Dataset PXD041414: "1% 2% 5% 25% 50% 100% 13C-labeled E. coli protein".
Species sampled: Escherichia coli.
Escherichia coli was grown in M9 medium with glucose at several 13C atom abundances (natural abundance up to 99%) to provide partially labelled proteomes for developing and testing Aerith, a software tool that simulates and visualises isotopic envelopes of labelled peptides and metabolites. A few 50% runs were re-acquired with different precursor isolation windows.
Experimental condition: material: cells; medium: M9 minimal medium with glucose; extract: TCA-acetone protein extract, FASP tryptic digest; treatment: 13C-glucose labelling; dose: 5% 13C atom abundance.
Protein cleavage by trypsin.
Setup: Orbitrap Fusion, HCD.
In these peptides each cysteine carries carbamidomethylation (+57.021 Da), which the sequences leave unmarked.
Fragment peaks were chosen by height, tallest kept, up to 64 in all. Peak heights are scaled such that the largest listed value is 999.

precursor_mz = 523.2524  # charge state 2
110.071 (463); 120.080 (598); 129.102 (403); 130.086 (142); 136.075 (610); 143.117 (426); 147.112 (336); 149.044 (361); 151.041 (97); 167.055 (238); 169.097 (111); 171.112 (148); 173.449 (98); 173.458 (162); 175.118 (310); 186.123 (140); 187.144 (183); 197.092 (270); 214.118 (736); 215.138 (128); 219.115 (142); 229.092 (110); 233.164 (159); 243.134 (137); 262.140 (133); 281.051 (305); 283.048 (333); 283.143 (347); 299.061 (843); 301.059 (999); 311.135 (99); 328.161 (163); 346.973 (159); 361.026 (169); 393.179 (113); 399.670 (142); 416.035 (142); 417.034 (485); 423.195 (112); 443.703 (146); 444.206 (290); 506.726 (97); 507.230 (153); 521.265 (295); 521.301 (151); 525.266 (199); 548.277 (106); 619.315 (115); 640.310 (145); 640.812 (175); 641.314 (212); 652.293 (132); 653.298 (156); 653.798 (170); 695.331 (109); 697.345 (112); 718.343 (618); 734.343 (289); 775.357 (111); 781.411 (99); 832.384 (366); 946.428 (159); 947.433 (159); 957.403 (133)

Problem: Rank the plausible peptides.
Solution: VNNPEVMDK
Est. probability: 0.99

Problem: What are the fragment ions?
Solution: 214.118 [b2]; 718.343 [y6]; 129.102 [y1-H2O]; 832.384 [y7]; 147.112 [y1]; 197.092 [b2-NH3]; 328.161 [b3]; 947.433 [y8 13C]; 946.428 [y8]; 130.086 [y1-NH3]; 186.123 [a2]; 262.140 [y2]; 393.179 [y3]; 311.135 [b3-NH3]

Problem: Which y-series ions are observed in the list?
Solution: y1, y2, y3, y6, y7 and y8.

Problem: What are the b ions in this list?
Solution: b2 and b3.

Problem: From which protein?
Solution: Thiosulfate-binding protein (cysP, P16700), residues 287 to 295.

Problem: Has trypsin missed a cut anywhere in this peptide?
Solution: No.